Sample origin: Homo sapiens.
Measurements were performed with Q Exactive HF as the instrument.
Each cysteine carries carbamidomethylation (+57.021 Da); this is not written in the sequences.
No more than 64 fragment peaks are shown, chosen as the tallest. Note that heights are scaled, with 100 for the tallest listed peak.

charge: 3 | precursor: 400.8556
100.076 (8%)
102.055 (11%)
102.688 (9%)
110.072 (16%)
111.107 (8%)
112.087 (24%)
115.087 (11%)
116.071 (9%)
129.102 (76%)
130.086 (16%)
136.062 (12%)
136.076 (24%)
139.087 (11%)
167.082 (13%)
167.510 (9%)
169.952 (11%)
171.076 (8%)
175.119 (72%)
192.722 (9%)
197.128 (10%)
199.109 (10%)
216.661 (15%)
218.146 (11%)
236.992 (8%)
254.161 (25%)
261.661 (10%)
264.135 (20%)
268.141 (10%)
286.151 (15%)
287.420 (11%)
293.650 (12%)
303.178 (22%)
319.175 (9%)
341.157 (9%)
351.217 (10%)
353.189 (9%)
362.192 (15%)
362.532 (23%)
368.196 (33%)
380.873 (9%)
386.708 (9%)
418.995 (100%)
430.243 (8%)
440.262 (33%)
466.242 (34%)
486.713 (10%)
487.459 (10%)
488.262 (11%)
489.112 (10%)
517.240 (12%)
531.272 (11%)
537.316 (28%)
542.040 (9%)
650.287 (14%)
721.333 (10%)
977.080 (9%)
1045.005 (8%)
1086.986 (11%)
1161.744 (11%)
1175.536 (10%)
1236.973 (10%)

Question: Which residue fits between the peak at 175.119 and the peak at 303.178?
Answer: The difference is 128.059, which corresponds to glutamine (Q), residue mass 128.059.

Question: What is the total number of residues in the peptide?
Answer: Residue count: 9.

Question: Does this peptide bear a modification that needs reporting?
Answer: Yes - phosphorylation on S5.

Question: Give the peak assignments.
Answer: 175.12 is y1, 303.18 is y2, 466.24 is y3, 254.16 is b2, 286.15 is y2-NH3, 650.29 is y5-H3PO4, 721.33 is y6-H3PO4, 218.15 is b4-H2O++, 261.66 is b5-H3PO4++, 319.18 is b6-H3PO4++, 368.20 is precursor-H3PO4+++, 112.09 is imm R-NH3, 136.08 is imm Y

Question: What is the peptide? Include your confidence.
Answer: RPKAS[+79.9663]DYQR
Reliability: very high

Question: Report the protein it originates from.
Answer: Trans-Golgi network integral membrane protein 2 (TGOLN2, O43493), residues 424 to 432.

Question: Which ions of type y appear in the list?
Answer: y1, y2 and y3.

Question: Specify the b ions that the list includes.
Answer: b2.

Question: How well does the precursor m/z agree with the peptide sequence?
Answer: The theoretical value, m/z 400.8556, yields a relative error of +0.1 ppm.